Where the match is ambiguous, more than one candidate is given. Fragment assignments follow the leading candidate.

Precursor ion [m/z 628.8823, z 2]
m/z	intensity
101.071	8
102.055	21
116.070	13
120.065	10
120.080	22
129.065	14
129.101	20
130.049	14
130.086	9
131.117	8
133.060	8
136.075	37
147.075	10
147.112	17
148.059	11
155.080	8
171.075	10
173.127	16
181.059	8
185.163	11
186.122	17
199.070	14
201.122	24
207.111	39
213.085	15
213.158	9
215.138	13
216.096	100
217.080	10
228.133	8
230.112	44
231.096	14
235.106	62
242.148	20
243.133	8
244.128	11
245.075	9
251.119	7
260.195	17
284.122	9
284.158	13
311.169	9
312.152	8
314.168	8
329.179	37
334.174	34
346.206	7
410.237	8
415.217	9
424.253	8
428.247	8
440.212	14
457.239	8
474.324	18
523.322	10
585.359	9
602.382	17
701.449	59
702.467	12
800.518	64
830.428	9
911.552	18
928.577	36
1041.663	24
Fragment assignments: 101.071: immonium Q, 129.101: y1-H2O, 130.086: y1-NH3, 147.112: y1, 199.070: b2-NH3, 215.138: int TI, 216.096: b2, 228.133: int NL, 230.112: int QT, 242.148: int LQ, 260.195: y2, 311.169: b3-H2O, 312.152: b3-NH3, 329.179: b3, 428.247: int VVQT, 440.212: b4-NH3, 457.239: b4, 474.324: y4, 585.359: y5-NH3, 602.382: y5, 701.449: y6, 800.518: y7, 911.552: y8-NH3, 928.577: y8, 1041.663: y9
Top candidate: TNLQVVQTILK [99%]
Monoisotopic mass: 1255.7500 Da; Precursor error: +0.0 ppm; Protein's organism: Blautia producta; Precursor neutral mass: 1255.750 Da; Order not shown by the fragments: T1-N2, T8-I9

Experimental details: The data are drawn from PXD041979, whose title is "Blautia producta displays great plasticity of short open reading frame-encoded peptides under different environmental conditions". Material from Blautia producta ATCC 27340 = DSM 2950 was analysed. Conditions of this sample: strain: DSM 2950; genome: CP039126; material: cells; time: exponential phase; medium: YCFA; extract: low-molecular-weight fraction, basic depletion (ACN/TEAB). Protease: trypsin. The method of fragmentation was HCD.